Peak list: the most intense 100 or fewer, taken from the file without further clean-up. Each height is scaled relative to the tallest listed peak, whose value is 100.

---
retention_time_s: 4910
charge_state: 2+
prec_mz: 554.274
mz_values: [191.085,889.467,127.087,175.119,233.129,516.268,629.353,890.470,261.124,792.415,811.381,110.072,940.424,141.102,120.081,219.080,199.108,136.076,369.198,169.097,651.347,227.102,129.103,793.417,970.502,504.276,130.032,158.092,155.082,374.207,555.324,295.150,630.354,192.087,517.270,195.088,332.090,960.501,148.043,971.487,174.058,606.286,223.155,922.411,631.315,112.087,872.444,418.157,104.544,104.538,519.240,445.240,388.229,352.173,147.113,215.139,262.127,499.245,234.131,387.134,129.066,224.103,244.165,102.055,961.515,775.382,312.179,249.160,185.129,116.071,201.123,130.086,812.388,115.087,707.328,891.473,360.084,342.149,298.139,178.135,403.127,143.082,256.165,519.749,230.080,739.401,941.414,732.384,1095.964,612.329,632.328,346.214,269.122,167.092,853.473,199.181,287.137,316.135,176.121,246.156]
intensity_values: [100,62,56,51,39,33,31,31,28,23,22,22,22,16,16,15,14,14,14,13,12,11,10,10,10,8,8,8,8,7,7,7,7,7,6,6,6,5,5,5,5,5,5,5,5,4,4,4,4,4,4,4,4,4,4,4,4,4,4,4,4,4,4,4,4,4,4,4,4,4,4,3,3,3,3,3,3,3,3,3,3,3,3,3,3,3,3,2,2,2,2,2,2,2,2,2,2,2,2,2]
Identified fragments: 175.12: y(1), 312.18: y(2), 369.20: y(3), 516.27: y(4), 629.35: y(5), 792.42: y(6), 889.47: y(7), 445.24: y(7)^2+, 960.50: y(8), 219.08: b(2), 316.14: b(3), 158.09: y(1)-NH3, 295.15: y(2)-NH3, 352.17: y(3)-NH3, 499.25: y(4)-NH3, 612.33: y(5)-NH3, 775.38: y(6)-NH3, 872.44: y(7)-NH3, 155.08: b(2)-CH4SO, 191.09: a(2), 141.10: internal-AP-CO, 167.09: internal-GH-CO, 169.10: internal-AP, 195.09: internal-GH, 233.13: internal-PY-CO, 261.12: internal-PY, 374.21: internal-PYI, 110.07: Imm-H, 112.09: Imm-R-NH3, 120.08: Imm-F, 136.08: Imm-Y, 176.12: y(1) 13C, 192.09: a(2) 13C, 234.13: internal-PY-CO 13C, 262.13: internal-PY 13C, 517.27: y(4) 13C, 630.35: y(5) 13C, 793.42: y(6) 13C, 890.47: y(7) 13C, 891.47: y(7) 13C2
Candidate sequences:
* M(ox)APYIFGHR - secure
Modifications: oxidation on M1
Formula: C51H74N14O12S
Intensity explained: 64%
Cleavages seen: 8 of 8
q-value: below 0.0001
Protein match: Small ribosomal subunit protein uS2 (rpsB, Q7WJ94)
Location: 25-33
Measured neutral mass: 1106.533 Da
Residues whose order the peaks leave open: none

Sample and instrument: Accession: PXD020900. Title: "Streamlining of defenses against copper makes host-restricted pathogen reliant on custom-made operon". The sample analysed here came from Bordetella bronchiseptica. Sample details: material: cells; medium: Stainer-Scholte medium. Protease: trypsin. Analysis was carried out on Q Exactive.